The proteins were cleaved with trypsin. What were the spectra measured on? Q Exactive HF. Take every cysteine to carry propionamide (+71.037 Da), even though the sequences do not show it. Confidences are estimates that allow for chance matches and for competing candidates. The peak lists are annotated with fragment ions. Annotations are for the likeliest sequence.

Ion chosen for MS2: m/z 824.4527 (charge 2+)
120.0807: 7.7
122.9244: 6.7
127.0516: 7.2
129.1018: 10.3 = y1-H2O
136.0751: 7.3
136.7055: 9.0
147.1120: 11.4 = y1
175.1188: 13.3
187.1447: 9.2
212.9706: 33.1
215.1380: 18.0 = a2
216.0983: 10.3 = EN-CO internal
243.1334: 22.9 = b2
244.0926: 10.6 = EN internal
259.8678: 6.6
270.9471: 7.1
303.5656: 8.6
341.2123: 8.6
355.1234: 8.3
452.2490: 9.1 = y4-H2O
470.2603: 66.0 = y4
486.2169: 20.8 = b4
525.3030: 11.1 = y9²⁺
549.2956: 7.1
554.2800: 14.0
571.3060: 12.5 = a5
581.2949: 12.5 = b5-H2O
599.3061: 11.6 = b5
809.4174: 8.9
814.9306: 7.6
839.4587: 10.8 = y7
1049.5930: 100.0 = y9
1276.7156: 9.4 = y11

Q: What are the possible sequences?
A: LEENLPILQQPPEK
Est. probability: 0.99